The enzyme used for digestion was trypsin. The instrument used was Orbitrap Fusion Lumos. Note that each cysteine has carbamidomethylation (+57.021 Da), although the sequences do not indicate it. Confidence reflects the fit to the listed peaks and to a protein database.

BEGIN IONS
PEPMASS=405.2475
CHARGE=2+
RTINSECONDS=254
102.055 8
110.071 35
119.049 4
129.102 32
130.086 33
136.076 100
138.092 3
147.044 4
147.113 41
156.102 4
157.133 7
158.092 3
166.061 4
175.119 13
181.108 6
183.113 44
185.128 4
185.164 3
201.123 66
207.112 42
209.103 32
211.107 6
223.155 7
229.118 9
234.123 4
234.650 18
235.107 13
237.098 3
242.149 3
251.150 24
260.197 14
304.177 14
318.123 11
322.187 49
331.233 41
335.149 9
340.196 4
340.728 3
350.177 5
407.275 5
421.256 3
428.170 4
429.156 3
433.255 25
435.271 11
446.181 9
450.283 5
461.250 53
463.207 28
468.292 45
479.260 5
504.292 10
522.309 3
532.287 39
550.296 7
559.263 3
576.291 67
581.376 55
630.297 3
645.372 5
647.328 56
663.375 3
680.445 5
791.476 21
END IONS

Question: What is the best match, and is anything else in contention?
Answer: EVLHALK 0.99

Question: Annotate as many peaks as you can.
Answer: {"a1+": 102.055, "H immonium": 110.071, "y1-H2O+": 129.102, "y1-NH3+": 130.086, "y1+": 147.113, "internal-AL-CO": 157.133, "internal-HA-CO": 181.108, "internal-AL": 185.128, "a2+": 201.123, "internal-HA": 209.103, "b2-H2O+": 211.107, "internal-LH-CO": 223.155, "b2+": 229.118, "y4++": 234.650, "internal-LH": 251.150, "y2+": 260.197, "internal-LHA": 322.187, "y3+": 331.233, "y6++": 340.728, "internal-VLHA": 421.256, "internal-LHAL": 435.271, "y4-H2O+": 450.283, "b4-H2O+": 461.250, "y4+": 468.292, "b4+": 479.260, "b5-H2O+": 532.287, "b5+": 550.296, "y5+": 581.376, "b6-H2O+": 645.372, "b6+": 663.375, "y6+": 680.445}

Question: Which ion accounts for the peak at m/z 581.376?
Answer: The ion y5+ gives the peak at m/z 581.376; it corresponds to the last 5 residues (LHALK), charge 1+.

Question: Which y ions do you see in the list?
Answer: y1, y2, y3, y4, y5 and y6.

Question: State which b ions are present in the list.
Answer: b2, b4, b5 and b6.

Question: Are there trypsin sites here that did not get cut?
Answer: No missed sites.